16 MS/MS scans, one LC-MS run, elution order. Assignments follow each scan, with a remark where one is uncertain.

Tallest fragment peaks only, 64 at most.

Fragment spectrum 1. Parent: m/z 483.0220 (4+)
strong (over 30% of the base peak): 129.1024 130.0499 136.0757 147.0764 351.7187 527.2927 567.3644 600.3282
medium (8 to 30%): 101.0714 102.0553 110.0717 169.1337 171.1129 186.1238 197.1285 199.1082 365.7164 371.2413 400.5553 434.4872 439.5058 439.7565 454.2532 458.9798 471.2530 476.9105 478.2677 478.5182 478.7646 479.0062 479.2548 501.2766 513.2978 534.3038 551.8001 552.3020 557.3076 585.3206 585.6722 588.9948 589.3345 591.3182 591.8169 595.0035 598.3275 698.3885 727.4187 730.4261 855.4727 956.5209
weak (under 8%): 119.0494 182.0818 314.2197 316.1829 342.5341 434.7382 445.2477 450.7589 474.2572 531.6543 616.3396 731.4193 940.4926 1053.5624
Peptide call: none found

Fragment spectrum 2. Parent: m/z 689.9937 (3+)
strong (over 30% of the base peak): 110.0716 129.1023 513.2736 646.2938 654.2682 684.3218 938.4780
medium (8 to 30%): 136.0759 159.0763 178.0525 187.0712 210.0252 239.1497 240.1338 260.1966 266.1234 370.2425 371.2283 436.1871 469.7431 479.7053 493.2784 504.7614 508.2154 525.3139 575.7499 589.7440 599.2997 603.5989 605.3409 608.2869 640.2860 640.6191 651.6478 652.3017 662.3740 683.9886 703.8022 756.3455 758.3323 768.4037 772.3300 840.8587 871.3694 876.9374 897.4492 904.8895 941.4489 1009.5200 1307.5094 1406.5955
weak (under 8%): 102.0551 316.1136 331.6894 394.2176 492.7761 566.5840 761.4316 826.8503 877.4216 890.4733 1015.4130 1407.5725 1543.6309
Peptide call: unknown

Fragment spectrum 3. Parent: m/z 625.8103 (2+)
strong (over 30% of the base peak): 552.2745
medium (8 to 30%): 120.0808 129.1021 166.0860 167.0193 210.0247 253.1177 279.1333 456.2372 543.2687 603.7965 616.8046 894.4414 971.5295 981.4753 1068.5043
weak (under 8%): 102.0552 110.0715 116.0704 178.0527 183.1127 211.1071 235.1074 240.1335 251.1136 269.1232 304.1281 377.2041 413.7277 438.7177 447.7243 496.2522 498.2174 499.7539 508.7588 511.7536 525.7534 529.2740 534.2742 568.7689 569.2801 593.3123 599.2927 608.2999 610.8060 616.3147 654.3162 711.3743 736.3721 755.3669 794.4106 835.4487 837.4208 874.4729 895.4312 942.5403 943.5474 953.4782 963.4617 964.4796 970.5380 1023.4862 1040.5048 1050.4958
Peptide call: (pyro)-QVERTRTGSSF
Probability: 99%
Explained intensity: 40%
Peak labels: 102.0552 [Imm-E], 120.0808 [Imm-F], 166.0860 [y(1)], 183.1127 [a(2)], 211.1071 [b(2)], 235.1074 [y(2)-H2O], 253.1177 [y(2)], 377.2041 [b(6)^2], 447.7243 [b(8)-NH3^2], 456.2372 [b(8)^2], 496.2522 [b(4)], 498.2174 [y(5)], 499.7539 [b(9)^2], 511.7536 [y(9)-H2O^2], 543.2687 [b(10)^2], 616.8046 [p-H2O^2], 654.3162 [y(6)], 736.3721 [b(6)-NH3], 755.3669 [y(7)], 837.4208 [b(7)-NH3], 894.4414 [b(8)-NH3], 981.4753 [b(9)-NH3], 1023.4862 [y(9)-NH3], 1040.5048 [y(9)], 1068.5043 [b(10)-NH3]

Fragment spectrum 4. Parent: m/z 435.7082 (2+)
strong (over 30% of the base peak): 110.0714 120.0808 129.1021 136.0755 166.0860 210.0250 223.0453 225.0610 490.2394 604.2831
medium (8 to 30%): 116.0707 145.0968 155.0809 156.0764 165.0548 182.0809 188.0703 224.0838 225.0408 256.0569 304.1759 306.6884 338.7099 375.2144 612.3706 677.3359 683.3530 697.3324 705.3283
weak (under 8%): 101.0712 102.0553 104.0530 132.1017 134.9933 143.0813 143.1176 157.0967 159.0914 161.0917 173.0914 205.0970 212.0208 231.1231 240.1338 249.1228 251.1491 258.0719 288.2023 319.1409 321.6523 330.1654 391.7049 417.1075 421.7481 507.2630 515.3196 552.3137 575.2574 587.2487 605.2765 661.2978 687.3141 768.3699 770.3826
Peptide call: RFADNTF
Probability: 85%
Alternative assignments: another sequence or form [15%]
Explained intensity: 27%
Peak labels: 120.0808 [Imm-F], 166.0860 [y(1)], 249.1228 [y(2)-H2O], 304.1759 [b(2)], 375.2144 [b(3)], 490.2394 [b(4)], 604.2831 [b(5)], 677.3359 [a(6)], 687.3141 [b(6)-H2O], 705.3283 [b(6)]

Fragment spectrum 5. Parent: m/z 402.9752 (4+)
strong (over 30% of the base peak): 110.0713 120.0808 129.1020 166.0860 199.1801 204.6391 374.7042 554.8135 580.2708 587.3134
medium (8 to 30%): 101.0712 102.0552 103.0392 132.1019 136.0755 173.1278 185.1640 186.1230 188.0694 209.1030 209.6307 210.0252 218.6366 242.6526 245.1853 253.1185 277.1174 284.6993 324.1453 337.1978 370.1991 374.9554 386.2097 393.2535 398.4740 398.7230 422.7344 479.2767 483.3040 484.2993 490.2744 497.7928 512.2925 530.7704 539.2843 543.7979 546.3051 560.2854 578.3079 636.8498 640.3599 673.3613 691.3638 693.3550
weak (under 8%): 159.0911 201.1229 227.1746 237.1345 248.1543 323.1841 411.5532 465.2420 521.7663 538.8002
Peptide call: HAKVSEGDRLRVEL
Probability: 98%
Explained intensity: 28%
Peak labels: 102.0552 [Imm-E], 110.0713 [Imm-H], 132.1019 [y(1)], 209.1030 [b(2)], 209.6307 [b(4)-H2O^2], 218.6366 [b(4)^2], 337.1978 [b(3)], 393.2535 [y(6)^2], 398.4740 [p-H2O^4], 398.7230 [p-NH3^4], 479.2767 [y(8)^2], 543.7979 [y(9)^2], 578.3079 [y(10)-H2O^2], 587.3134 [y(10)^2], 636.8498 [y(11)^2]

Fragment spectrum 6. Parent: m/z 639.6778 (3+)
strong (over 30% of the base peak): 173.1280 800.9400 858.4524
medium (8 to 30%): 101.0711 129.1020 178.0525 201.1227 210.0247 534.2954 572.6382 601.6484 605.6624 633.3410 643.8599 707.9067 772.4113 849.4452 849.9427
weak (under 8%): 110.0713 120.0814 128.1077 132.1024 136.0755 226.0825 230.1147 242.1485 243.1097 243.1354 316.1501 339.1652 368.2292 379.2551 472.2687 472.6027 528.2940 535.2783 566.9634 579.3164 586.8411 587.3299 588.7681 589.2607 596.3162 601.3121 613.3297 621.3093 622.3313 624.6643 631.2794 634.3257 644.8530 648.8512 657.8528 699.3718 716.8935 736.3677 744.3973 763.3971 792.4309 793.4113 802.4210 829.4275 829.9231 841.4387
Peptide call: EGRLKQTEITSATQNQL
Probability: 70%
Alternative assignments: another sequence or form [30%]
Peak labels: 101.0711 [Imm-Q], 132.1024 [y(1)], 242.1485 [y(2)-H2O], 243.1354 [y(2)-NH3], 528.2940 [b(9)^2], 613.3297 [b(11)-H2O^2], 622.3313 [b(11)^2], 648.8512 [b(12)-H2O^2], 657.8528 [b(12)^2], 699.3718 [b(13)-H2O^2], 763.3971 [b(14)-H2O^2], 772.4113 [b(14)^2], 829.4275 [b(15)^2], 829.9231 [b(15)^2+i]

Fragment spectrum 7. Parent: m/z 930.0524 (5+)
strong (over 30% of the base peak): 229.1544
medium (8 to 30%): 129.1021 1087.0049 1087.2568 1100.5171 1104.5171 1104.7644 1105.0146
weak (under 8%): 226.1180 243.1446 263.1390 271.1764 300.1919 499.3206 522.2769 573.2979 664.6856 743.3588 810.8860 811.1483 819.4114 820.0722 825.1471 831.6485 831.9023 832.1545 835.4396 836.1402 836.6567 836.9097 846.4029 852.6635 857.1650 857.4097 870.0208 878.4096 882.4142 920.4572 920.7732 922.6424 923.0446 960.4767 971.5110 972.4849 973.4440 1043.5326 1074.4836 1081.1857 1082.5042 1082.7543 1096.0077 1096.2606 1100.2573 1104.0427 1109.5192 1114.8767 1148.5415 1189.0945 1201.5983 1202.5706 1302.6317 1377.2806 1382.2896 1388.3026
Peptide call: unidentified

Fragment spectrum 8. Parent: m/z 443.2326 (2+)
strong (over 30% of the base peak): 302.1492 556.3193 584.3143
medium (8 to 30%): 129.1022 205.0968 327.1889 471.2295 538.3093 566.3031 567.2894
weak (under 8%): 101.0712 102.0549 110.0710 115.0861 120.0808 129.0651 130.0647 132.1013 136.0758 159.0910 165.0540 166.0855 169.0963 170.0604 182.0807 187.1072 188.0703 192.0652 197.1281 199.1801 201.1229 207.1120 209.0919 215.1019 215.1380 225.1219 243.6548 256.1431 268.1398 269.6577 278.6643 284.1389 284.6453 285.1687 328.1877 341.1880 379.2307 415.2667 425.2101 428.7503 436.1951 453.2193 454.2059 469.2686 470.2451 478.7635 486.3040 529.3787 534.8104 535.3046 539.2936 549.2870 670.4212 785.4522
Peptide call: QREGIPW
Probability: 80%
Alternative assignments: another sequence or form [20%]
Peak labels: 101.0712 [a(1)], 102.0549 [Imm-E], 159.0910 [Imm-W], 205.0968 [y(1)], 268.1398 [b(2)-NH3], 284.1389 [y(2)-H2O], 285.1687 [b(2)], 302.1492 [y(2)], 341.1880 [b(6)^2], 453.2193 [b(4)-H2O], 454.2059 [b(4)-NH3], 471.2295 [b(4)], 556.3193 [a(5)], 566.3031 [b(5)-H2O], 567.2894 [b(5)-NH3], 584.3143 [b(5)]

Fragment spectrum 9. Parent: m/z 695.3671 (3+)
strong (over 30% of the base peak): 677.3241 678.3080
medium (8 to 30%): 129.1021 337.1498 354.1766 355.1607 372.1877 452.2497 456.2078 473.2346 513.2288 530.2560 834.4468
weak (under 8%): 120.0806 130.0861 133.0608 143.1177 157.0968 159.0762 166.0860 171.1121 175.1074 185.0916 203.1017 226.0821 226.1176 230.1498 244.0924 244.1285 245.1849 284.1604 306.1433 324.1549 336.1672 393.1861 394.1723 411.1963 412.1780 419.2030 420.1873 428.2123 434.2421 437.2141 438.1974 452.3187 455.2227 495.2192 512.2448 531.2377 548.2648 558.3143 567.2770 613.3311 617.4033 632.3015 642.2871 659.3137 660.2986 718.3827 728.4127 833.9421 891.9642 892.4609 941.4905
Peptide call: TTVDPDTGVIDRKQPLDTL
Probability: 90%
Explained intensity: 7%
Peak labels: 175.1074 [a(2)], 185.0916 [b(2)-H2O], 203.1017 [b(2)], 284.1604 [b(3)-H2O], 558.3143 [y(5)], 728.4127 [y(13)^2], 834.4468 [y(15)^2], 891.9642 [y(16)^2], 892.4609 [y(16)^2+i], 941.4905 [y(17)^2]

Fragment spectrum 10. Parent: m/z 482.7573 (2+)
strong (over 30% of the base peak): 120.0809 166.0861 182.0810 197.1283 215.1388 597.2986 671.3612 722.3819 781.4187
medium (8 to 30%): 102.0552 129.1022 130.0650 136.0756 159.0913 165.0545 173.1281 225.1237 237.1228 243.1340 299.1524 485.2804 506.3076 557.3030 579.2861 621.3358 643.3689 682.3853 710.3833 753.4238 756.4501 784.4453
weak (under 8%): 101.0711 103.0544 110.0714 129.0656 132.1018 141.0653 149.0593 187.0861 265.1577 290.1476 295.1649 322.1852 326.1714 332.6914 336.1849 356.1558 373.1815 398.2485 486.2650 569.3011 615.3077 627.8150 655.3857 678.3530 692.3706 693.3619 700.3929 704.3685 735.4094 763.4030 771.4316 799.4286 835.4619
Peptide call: ELTDRLAF
Probability: 99%
Explained intensity: 59%
Peak labels: 102.0552 [a(1)], 120.0809 [Imm-F], 166.0861 [y(1)], 215.1388 [a(2)], 225.1237 [b(2)-H2O], 237.1228 [y(2)], 243.1340 [b(2)], 299.1524 [b(5)-H2O^2], 326.1714 [b(3)-H2O], 373.1815 [int(TDR)], 486.2650 [int(LTDR)], 506.3076 [y(4)], 597.2986 [b(5)-H2O], 615.3077 [b(5)], 621.3358 [y(5)], 704.3685 [y(6)-H2O], 710.3833 [b(6)-H2O], 722.3819 [y(6)], 771.4316 [a(7)], 781.4187 [b(7)-H2O], 799.4286 [b(7)], 835.4619 [y(7)]

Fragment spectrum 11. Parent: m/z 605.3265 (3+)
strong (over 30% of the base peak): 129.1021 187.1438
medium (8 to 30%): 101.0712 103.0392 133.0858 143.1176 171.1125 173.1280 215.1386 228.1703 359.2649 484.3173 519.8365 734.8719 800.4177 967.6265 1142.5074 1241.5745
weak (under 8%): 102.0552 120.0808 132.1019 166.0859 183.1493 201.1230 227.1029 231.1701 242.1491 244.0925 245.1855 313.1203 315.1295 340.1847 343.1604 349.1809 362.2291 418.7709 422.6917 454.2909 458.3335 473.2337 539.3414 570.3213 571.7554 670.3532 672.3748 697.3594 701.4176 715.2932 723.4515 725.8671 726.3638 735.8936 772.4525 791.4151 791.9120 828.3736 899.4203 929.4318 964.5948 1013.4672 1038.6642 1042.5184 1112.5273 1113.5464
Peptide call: no reliable match

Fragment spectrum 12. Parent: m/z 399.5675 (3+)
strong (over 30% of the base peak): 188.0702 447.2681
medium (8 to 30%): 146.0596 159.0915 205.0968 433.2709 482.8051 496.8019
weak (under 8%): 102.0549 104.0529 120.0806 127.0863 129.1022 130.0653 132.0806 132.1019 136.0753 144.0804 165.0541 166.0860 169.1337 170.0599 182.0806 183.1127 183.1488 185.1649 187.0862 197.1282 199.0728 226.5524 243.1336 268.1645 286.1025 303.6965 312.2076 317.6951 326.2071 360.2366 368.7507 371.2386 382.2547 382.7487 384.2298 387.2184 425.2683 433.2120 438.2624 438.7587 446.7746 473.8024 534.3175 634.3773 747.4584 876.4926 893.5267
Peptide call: APRRGILEVW
Probability: 90%
Explained intensity: 48%
Peak labels: 102.0549 [Imm-E], 159.0915 [Imm-W], 187.0862 [y(1)-H2O], 205.0968 [y(1)], 243.1336 [int(LE)], 317.6951 [b(6)-NH3^2], 326.2071 [b(6)^2], 382.7487 [b(7)^2], 433.2120 [y(3)], 438.2624 [b(8)-H2O^2], 438.7587 [b(8)-NH3^2], 447.2681 [b(8)^2], 496.8019 [b(9)^2], 634.3773 [b(6)-NH3], 747.4584 [b(7)-NH3], 876.4926 [b(8)-NH3], 893.5267 [b(8)]

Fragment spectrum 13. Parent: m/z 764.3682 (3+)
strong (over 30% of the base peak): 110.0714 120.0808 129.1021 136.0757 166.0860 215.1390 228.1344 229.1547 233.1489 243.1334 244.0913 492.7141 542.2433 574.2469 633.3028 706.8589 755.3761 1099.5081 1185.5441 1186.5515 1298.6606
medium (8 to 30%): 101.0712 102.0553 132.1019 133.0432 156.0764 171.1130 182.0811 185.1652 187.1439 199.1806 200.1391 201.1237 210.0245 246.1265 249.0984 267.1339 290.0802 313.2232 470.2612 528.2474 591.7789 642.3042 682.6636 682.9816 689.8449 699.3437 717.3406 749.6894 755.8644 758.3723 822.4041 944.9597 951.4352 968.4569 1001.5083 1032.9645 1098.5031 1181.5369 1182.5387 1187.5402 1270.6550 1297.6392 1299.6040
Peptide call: KC(cam)TKEEHLC(cam)TQRMLDQTL
Probability: 90%
Explained intensity: 16%
Peak labels: 101.0712 [Imm-Q], 102.0553 [Imm-E], 110.0714 [Imm-H], 132.1019 [y(1)], 133.0432 [Imm-C(cam)], 215.1390 [y(2)-H2O], 233.1489 [y(2)], 633.3028 [y(10)^2], 689.8449 [y(11)^2], 758.3723 [y(12)^2]

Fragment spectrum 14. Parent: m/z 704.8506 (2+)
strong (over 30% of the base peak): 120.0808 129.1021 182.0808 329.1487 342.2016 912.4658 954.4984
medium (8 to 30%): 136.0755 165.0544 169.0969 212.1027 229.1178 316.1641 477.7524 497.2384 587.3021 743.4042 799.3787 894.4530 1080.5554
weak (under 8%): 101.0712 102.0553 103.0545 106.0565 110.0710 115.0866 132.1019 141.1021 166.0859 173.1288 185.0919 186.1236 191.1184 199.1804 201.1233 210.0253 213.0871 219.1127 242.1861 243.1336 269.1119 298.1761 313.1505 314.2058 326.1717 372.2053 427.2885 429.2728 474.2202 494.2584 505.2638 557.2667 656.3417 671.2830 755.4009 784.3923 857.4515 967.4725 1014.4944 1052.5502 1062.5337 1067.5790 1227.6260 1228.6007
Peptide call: IKTEDPDLPAFY
Probability: 98%
Explained intensity: 53%
Peak labels: 102.0553 [Imm-E], 120.0808 [Imm-F], 136.0755 [Imm-Y], 141.1021 [int(PA-CO)], 169.0969 [int(PA)], 182.0808 [y(1)], 185.0919 [int(DP-CO)], 191.1184 [int(AF-CO)], 201.1233 [int(DL-CO)], 213.0871 [int(DP)], 219.1127 [int(AF)], 229.1178 [int(DL)], 242.1861 [b(2)], 316.1641 [int(PAF)], 326.1717 [int(PDL)], 329.1487 [y(2)], 474.2202 [int(KTED)], 494.2584 [int(PDLPA)], 497.2384 [y(4)], 505.2638 [b(9)^2], 587.3021 [b(5)], 799.3787 [b(7)], 894.4530 [b(8)-H2O], 912.4658 [b(8)], 1080.5554 [b(10)], 1227.6260 [b(11)]

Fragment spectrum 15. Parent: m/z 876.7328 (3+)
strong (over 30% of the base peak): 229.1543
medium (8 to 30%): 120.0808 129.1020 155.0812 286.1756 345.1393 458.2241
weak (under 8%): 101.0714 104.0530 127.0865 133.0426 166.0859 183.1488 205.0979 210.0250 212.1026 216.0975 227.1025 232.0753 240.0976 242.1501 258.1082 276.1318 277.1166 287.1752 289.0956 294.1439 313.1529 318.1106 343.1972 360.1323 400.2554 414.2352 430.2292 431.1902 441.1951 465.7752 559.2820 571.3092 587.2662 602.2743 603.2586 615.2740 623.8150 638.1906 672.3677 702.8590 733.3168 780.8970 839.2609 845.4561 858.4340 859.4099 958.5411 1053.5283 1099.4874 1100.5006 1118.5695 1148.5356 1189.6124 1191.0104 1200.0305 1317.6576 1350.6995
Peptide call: not identified

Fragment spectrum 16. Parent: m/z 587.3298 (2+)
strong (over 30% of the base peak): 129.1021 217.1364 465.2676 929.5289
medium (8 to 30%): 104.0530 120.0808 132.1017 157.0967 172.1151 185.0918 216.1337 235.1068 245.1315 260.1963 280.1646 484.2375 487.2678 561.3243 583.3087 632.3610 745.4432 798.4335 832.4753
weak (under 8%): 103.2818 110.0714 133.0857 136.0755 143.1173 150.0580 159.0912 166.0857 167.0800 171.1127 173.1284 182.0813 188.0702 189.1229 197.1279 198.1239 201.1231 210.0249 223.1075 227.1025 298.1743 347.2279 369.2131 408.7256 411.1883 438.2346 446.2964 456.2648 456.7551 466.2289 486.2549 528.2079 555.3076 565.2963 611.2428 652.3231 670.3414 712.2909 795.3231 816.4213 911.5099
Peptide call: MLPSLADVSKL
Probability: 99%
Explained intensity: 64%
Peak labels: 104.0530 [Imm-M], 132.1017 [y(1)], 157.0967 [int(PS-CO)], 167.0800 [int(PS-H2O)], 173.1284 [int(SL-CO)], 185.0918 [int(PS)], 198.1239 [int(SK-H2O)], 201.1231 [int(SL)], 216.1337 [int(SK)], 217.1364 [a(2)], 245.1315 [b(2)], 260.1963 [y(2)], 280.1646 [int(LPS-H2O)], 298.1743 [int(LPS)], 347.2279 [y(3)], 369.2131 [int(PSLA)], 446.2964 [y(4)], 456.2648 [y(9)-H2O^2], 456.7551 [y(9)-NH3^2], 465.2676 [y(9)^2], 484.2375 [int(PSLAD)], 561.3243 [y(5)], 583.3087 [int(PSLADV)], 632.3610 [y(6)], 745.4432 [y(7)], 832.4753 [y(8)], 911.5099 [y(9)-H2O], 929.5289 [y(9)]

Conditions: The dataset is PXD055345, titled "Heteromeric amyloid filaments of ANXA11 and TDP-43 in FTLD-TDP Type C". Species: Homo sapiens. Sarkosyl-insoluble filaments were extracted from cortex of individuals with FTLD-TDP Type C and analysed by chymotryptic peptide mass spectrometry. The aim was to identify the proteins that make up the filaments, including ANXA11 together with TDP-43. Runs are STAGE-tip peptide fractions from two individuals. Conditions of this sample: material: prefrontal cortex, sarkosyl-insoluble filament extract; clinical group: FTLD-TDP type C; extract: sarkosyl-insoluble, chymotrypsin digest; fraction: 2. enzyme=chymotrypsin. For these measurements the instrument was Q Exactive Plus and fragmentation was done by HCD.